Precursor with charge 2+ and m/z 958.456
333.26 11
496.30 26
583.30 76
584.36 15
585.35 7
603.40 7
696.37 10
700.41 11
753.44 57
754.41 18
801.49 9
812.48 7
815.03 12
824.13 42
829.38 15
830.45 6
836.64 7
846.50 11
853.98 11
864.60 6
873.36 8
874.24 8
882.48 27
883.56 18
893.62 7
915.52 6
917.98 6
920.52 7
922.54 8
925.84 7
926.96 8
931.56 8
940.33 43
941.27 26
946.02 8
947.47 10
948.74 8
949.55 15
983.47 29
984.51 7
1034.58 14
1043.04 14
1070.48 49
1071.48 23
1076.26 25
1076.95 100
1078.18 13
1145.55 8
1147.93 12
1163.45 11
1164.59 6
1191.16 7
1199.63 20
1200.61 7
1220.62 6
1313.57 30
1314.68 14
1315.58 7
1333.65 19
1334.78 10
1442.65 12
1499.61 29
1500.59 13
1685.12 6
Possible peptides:
- IGVFGENESTEGLSYTGR, 99%
Chemical formula: C82H126N22O31
Intensity explained: 64%
Bonds covered: 14 of 17
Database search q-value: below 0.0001
Neutral mass: 1914.897 Da
Residues the ladder does not order: I1-G2, T16-R18
Ion assignments: 333.26 = y3, 496.30 = y4, 583.30 = y5, 696.37 = y6, 753.44 = y7, 882.48 = y8, 983.47 = y9, 1070.48 = y10, 1199.63 = y11, 1313.57 = y12, 1442.65 = y13, 1499.61 = y14, 824.13 = y15++, 873.36 = y16++, 603.40 = b6, 846.50 = b8, 1034.58 = b10, 1163.45 = b11, 1220.62 = b12, 1333.65 = b13, 815.03 = y15-H2O++, 700.41 = b7-NH3, 829.38 = b8-NH3, 915.52 = b9-H2O, 1145.55 = b11-H2O, 949.55 = precursor-H2O++, 584.36 = y5 isotope, 754.41 = y7 isotope, 830.45 = b8-NH3 isotope, 883.56 = y8 isotope, 984.51 = y9 isotope, 1071.48 = y10 isotope, 1164.59 = b11 isotope, 1200.61 = y11 isotope, 1314.68 = y12 isotope, 1334.78 = b13 isotope, 1500.59 = y14 isotope

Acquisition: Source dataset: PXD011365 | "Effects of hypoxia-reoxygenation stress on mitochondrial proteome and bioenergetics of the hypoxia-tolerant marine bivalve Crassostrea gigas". This sample is of Magallana gigas origin. The sample: material: gill mitochondria; extract: phosphoprotein-enriched mitochondrial proteins. Cleavage enzyme: trypsin. Low-resolution MS/MS; allow 0.5 m/z on fragment masses.